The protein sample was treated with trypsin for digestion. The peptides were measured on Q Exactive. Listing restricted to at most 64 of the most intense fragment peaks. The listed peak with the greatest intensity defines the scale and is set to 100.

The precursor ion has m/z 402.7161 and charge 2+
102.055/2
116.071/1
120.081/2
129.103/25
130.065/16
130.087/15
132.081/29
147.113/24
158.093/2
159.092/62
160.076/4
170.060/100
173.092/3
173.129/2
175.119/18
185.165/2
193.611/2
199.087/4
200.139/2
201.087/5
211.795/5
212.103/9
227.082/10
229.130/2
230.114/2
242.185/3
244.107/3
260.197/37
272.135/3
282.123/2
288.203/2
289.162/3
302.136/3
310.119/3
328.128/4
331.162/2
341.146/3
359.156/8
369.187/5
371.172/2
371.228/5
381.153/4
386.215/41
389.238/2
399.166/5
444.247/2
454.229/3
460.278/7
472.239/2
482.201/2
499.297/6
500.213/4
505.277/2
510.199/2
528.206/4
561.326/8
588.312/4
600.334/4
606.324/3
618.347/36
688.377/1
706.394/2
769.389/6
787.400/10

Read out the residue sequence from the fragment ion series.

The 2+ precursor ion, m/z 402.7161, has neutral mass 803.418 Da.

y series, read from the C-terminus, beginning at water plus a proton (19.018):
y1 147.113: +128.095 = K
y2 260.197: +113.084 = L/I
y3 389.238: +129.041 = E
y4 460.278: +71.040 = A
y5 561.326: +101.048 = T
y6 618.347: +57.021 = G
End of the y ladder to MH+: 186.08 = W

WGTAELK is the matched peptide, and its calculated mass is 803.418 Da. The mass differences alone cannot distinguish L from I.

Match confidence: 99%
Ions assigned: [(102.055, "imm(E)"), (129.103, "y1-H2O"), (130.087, "y1-NH3"), (147.113, "y1"), (159.092, "imm(W)"), (212.103, "int GTA-H2O"), (230.114, "int GTA"), (242.185, "y2-H2O"), (244.107, "b2"), (260.197, "y2"), (302.136, "int TAE"), (359.156, "int GTAE"), (371.228, "y3-H2O"), (389.238, "y3"), (460.278, "y4"), (561.326, "y5"), (600.334, "y6-H2O"), (618.347, "y6")]